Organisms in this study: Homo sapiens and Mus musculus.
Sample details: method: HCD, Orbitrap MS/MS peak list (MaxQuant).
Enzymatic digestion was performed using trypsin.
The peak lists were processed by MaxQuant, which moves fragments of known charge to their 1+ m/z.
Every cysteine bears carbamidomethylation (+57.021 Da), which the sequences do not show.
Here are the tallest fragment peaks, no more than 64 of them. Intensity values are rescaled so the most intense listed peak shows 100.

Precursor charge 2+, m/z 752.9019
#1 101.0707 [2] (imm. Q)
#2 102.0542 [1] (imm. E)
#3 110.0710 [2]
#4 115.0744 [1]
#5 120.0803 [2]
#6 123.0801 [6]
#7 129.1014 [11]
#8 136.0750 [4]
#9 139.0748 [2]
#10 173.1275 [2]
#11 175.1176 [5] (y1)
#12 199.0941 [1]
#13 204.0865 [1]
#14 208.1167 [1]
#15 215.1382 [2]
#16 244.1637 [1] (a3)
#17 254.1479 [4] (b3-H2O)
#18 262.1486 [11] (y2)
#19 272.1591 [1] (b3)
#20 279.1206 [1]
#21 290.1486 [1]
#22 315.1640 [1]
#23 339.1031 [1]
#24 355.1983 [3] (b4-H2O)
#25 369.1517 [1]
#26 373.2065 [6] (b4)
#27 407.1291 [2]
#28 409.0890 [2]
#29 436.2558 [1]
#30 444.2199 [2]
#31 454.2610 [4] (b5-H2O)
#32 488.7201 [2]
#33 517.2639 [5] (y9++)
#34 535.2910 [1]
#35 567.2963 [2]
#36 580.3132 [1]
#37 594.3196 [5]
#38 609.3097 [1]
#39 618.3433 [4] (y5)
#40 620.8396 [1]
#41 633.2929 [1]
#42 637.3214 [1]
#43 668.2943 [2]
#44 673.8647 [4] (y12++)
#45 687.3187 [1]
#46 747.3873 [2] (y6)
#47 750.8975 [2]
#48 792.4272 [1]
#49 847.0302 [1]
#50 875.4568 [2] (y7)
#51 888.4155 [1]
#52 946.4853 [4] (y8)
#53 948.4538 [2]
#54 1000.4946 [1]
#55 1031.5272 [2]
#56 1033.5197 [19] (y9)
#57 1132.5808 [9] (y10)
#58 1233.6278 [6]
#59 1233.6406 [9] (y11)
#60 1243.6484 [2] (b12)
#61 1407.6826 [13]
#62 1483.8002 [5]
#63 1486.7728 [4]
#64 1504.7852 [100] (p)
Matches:
1. GTITVSAQELKDSR (99%)
Mods: none
Formula: C62H109N19O24
Calculated monoisotopic mass: 1503.7893 Da
Mass error: -0.0 ppm
Bonds covered: 10 of 13
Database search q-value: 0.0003
Species: Mus musculus
Observed mass: 1503.789 Da